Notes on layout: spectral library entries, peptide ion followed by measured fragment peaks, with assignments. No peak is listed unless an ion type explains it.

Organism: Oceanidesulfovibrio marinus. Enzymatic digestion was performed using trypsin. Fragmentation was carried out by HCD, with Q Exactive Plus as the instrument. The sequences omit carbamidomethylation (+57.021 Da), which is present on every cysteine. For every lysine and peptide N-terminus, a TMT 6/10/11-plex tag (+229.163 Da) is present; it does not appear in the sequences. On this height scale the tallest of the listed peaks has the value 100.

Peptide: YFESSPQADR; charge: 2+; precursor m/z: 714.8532
> 112.087(6) <imm. R-NH3>
> 136.075(3) <imm. Y>
> 157.108(5) <y1-H2O>
> 158.092(8) <y1-NH3>
> 175.119(100) <y1>
> 226.118(10) <int PQ>
> 230.170(54) <tag ion>
> 273.118(5) <y2-NH3>
> 297.155(4) <int PQA>
> 344.156(5) <y3-NH3>
> 361.181(3) <y3>
> 365.238(16) <a1>
> 393.232(28) <b1>
> 412.181(5) <int PQAD>
> 512.307(3) <a2>
> 540.300(9) <b2>
> 569.266(7) <y5-NH3>
> 586.293(7) <y5>
> 641.351(2) <a3>
> 669.343(20) <b3>
> 673.325(5) <y6>
> 705.841(12) <precursor-H2O(2+)>
> 756.376(10) <b4>
> 760.356(22) <y7>
> 815.411(3) <a5>
> 825.395(7) <b5-H2O>
> 843.407(26) <b5>
> 889.404(8) <y8>
> 1036.468(20) <y9>
> 1068.514(7) <b7>
> 1139.556(3) <b8>
> 1254.582(21) <b9>
P(correct): 0.99